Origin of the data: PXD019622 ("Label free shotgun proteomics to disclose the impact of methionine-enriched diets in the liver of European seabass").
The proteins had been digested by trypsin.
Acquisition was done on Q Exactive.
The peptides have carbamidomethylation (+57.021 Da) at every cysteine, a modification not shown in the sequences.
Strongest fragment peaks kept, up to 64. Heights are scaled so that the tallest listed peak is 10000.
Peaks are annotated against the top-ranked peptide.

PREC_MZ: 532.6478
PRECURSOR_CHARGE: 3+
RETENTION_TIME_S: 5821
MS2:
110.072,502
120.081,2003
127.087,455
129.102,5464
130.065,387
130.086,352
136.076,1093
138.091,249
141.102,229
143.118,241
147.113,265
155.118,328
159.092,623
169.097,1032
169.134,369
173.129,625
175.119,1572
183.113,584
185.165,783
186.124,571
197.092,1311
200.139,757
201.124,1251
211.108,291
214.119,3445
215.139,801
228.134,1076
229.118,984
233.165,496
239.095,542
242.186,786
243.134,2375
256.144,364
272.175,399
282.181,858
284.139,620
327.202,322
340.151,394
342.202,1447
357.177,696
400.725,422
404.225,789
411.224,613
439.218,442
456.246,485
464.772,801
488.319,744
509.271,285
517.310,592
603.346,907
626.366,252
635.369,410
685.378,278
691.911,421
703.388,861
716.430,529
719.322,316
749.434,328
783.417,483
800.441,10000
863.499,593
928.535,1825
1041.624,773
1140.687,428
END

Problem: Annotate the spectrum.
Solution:
175.119 → y1
404.225 → y3
517.310 → y4
703.388 → y5
800.441 → y6
400.725 → y6^2
928.535 → y7
464.772 → y7^2
1041.624 → y8
1140.687 → y9
635.369 → y10^2
691.911 → y11^2
214.119 → b2
327.202 → b3
456.246 → b4
685.378 → y5-H2O
783.417 → y6-NH3
626.366 → y10-H2O^2
197.092 → b2-NH3
439.218 → b4-NH3
186.124 → a2
200.139 → internal NL-CO
201.124 → internal EV-CO
211.108 → internal EV-H2O
215.139 → internal IT
228.134 → internal NL
229.118 → internal EV
242.186 → internal IK
243.134 → internal LE
256.144 → internal PW-CO
284.139 → internal PW
342.202 → internal LEV
357.177 → internal NLE
159.092 → W immonium

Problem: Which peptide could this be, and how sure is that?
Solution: VNLEVIKPWITQR - 0.99

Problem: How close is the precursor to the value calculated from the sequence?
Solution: +1.3 ppm, based on a calculated m/z of 532.6471.

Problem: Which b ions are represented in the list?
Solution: b2, b3 and b4.

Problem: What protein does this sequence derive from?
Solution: Serine/arginine repetitive matrix protein 1 (srrm1, A0A8C4DB85), residues 43 to 55.